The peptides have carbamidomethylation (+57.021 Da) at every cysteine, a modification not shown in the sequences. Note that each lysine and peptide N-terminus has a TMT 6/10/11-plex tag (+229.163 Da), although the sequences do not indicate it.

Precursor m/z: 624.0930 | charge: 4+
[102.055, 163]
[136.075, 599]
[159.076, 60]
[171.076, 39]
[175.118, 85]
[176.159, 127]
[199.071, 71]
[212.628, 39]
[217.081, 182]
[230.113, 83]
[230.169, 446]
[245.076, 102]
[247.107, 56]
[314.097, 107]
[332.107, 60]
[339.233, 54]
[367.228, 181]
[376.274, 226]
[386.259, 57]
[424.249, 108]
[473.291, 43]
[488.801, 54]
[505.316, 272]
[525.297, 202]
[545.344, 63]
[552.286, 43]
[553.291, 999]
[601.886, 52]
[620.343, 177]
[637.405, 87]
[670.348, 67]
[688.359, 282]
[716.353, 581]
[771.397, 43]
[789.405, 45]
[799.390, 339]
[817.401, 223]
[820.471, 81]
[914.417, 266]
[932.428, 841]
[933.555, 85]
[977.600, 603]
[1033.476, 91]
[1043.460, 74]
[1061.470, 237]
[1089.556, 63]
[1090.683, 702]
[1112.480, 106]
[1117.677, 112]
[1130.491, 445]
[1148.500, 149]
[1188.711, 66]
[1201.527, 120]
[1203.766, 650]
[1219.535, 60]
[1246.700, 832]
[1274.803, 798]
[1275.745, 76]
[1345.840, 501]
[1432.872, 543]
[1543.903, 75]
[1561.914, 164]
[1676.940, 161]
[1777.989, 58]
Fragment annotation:
  102.055 imm(E)
  136.075 imm(Y)
  159.076 int SA
  199.071 int TD-H2O
  212.628 b2 2+
  217.081 int TD
  230.113 int SAA
  230.169 whole tag
  245.076 int DE
  314.097 int DES-H2O
  332.107 int DES
  339.233 a1
  367.228 b1
  376.274 y1
  424.249 b2
  473.291 int KD
  505.316 y2
  525.297 a3
  553.291 b3
  620.343 y3
  688.359 a4
  716.353 b4
  789.405 a5
  799.390 b5-H2O
  817.401 b5
  914.417 b6-H2O
  932.428 b6
  977.600 y4
  1033.476 a7
  1043.460 b7-H2O
  1061.470 b7
  1090.683 y5
  1130.491 b8-H2O
  1148.500 b8
  1201.527 b9-H2O
  1203.766 y6
  1219.535 b9
  1274.803 y7
  1345.840 y8
  1432.872 y9
  1543.903 y10-H2O
  1561.914 y10
  1676.940 y11
  1777.989 y12
Assignment: HGEYTDESAALIKDEK - 0.99
PTMs: only the fixed ones; Molecular formula: C101[13C]12H180N23[15N]3O36; Precursor mass error: +2.5 ppm; Explained intensity: 85%; Source protein: FERM domain-containing protein (NEMVEDRAFT_v1g247943, A7SXF9); Protein's organism: Nematostella vectensis; Measured neutral mass: 2492.343 Da

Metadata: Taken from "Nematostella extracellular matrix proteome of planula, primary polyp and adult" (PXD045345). The sample was taken from Nematostella vectensis. Conditions of this sample: material: decellularized mesoglea (extracellular matrix). Enzymatic digestion was performed using trypsin. The instrument used was Q Exactive.